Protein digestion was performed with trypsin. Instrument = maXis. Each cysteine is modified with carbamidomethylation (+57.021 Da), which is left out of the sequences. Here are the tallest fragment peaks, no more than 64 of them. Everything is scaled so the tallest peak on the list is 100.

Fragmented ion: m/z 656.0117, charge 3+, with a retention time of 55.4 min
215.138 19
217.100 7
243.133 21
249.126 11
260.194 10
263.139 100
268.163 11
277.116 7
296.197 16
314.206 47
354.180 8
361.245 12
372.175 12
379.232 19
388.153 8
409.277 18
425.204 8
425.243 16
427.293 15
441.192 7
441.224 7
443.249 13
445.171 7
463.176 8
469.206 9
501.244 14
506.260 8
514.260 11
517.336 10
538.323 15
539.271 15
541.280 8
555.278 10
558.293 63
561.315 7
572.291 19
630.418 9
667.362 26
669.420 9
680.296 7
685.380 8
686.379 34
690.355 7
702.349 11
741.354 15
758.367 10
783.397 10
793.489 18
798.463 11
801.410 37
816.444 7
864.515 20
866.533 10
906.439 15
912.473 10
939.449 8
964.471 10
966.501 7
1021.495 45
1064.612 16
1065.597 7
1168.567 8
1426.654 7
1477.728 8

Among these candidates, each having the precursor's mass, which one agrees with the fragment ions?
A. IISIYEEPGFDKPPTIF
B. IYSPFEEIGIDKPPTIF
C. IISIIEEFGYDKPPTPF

C, i.e. IISIIEEFGYDKPPTPF.

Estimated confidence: 99%
Peak assignments: 263.139 is y2 +PF, 558.293 is y5 +PPT, 686.379 is y6 +K, 801.410 is y7 +D, 964.471 is y8 +Y, 1021.495 is y9 +G, 1168.567 is y10 +F, 1426.654 is y12 +EE, 314.206 is b3 +IIS, 427.293 is b4 +I, 669.420 is b6 +IE, 798.463 is b7 +E, 783.397 is y7-H2O, 296.197 is b3-H2O, 409.277 is b4-H2O, 215.138 is int. IE-CO, 243.133 is int. IE, 249.126 is int. EF-CO, 277.116 is int. EF, 372.175 is int. IEE, 443.249 is int. SIIE